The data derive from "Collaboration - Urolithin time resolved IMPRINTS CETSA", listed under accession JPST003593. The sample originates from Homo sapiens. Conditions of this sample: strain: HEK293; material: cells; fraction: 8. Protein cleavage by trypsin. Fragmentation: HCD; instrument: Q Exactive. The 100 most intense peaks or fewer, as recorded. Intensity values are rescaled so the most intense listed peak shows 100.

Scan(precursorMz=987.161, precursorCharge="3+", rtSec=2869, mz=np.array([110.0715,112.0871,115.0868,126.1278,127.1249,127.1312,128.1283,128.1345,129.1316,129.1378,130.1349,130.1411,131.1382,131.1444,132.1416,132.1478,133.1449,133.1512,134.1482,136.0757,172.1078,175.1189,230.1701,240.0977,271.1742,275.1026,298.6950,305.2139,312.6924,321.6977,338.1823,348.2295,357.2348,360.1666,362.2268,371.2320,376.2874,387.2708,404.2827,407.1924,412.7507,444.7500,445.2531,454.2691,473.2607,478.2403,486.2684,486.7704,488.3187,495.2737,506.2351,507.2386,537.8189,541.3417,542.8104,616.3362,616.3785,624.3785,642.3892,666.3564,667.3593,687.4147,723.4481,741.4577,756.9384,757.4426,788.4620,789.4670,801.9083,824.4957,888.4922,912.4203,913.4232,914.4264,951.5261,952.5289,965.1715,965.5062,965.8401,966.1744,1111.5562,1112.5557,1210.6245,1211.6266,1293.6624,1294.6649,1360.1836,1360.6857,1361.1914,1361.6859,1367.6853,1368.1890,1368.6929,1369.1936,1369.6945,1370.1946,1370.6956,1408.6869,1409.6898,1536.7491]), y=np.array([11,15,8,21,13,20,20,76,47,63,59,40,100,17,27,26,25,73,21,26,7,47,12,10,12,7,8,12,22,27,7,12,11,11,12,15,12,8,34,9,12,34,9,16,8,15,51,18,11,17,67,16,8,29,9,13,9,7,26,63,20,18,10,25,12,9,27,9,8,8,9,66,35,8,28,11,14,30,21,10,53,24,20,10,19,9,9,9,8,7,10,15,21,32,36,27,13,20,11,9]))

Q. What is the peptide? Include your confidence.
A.
1) [TMTpro]-VHTVM[Oxidation]TLEQQDM[Oxidation]VC[Carbamidomethyl]YTAQTLVR: firm, 99%

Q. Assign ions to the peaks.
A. 175.12 y1, 387.27 y3, 488.32 y4, 616.38 y5, 687.41 y6, 788.46 y7, 951.53 y8, 1111.56 y9, 1210.62 y10, 404.28 b1, 541.34 b2, 271.17 b2(2+), 642.39 b3, 321.70 b3(2+), 741.46 b4, 371.23 b4(2+), 888.49 b5, 444.75 b5(2+), 495.27 b6(2+), 616.34 b8(2+), 801.91 b11(2+), 1293.66 y11-CH4SO, 1408.69 y12-CH4SO, 1536.75 y13-CH4SO, 624.38 b3-H2O, 312.69 b3-H2O(2+), 723.45 b4-H2O, 362.23 b4-H2O(2+), 824.50 b5-CH4SO, 486.27 b6-H2O(2+), 542.81 b7-H2O(2+), 376.29 a1, 338.18 int. HTV, 110.07 imm(H), 112.09 imm(R-NH3), 136.08 imm(Y), 305.21 tag ion, 126.13 reporter, 127.12 reporter, 127.13 reporter, 128.13 reporter, 128.13 reporter, 129.13 reporter, 129.14 reporter, 130.13 reporter, 130.14 reporter, 131.14 reporter, 131.14 reporter, 132.14 reporter, 132.15 reporter, 133.14 reporter, 133.15 reporter, 134.15 reporter, 445.25 b5(2+)+i, 486.77 b6-H2O(2+)+i, 789.47 y7+i, 952.53 y8+i, 1112.56 y9+i, 1211.63 y10+i, 1294.66 y11-CH4SO+i, 1409.69 y12-CH4SO+i

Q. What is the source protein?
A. Interleukin enhancer-binding factor 2 (ILF2, Q12905), residues 298 to 319.